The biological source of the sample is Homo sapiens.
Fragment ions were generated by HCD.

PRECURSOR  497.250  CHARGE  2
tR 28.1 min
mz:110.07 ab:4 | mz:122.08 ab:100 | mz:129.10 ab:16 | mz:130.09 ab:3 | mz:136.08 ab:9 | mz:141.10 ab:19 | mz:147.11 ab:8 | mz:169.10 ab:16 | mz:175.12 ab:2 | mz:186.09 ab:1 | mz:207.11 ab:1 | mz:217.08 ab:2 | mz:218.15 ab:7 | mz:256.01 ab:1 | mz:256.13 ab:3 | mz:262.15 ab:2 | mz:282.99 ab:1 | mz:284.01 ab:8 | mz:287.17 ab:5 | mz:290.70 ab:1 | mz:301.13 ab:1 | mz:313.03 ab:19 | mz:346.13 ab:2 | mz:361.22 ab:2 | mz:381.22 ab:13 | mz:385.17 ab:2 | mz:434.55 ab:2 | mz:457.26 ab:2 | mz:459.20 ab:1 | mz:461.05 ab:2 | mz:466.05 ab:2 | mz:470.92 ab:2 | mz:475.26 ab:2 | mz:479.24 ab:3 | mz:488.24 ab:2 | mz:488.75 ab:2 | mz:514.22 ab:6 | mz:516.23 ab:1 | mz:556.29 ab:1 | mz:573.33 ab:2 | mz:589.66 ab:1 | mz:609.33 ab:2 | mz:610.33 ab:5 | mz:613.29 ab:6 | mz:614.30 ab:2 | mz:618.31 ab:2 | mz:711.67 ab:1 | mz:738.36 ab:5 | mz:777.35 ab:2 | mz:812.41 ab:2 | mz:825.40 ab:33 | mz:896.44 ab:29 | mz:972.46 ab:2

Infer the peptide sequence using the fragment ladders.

With m/z 497.250 and charge 2+, the precursor has a neutral mass of 992.485 Da.

y series, C-terminal residue first, counted from water plus a proton (19.018):
y1 147.11: +128.09 = K
y2 218.15: +71.04 = A
y3 381.22: +163.07 = Y
y5 609.33: +228.11 = maybe D + L/I, or E + V, or M + P; order not shown
y7 825.40: +216.07 = maybe D + T, or E + S; order not shown
y8 896.44: +71.04 = A
End of the y ladder to MH+: 97.05 = P

Reading the b ions from the N-terminus, with a proton (1.007) as the start:
b2 169.10: +168.09 = maybe A + P; order not shown
b3 256.13: +87.03 = S
b4 385.17: +129.04 = E
b5 514.22: +129.05 = E
b6 613.29: +99.07 = V
Gap between the last b ion and the whole peptide (MH+, less water): 362.19 = residues not identified by this step

So the match is PASEEVYAK, and its mass works out to 992.481 Da.

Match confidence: 0.99
Assigned peaks:
* 147.11 = y1
* 218.15 = y2
* 381.22 = y3
* 609.33 = y5
* 825.40 = y7
* 896.44 = y8
* 169.10 = b2
* 256.13 = b3
* 385.17 = b4
* 514.22 = b5
* 613.29 = b6
* 129.10 = y1-H2O
* 130.09 = y1-NH3
* 141.10 = a2
* 488.24 = precursor-H2O 2+
* 217.08 = internal SE
* 346.13 = internal SEE
* 136.08 = imm(Y)
* 488.75 = precursor-H2O 2+ iso1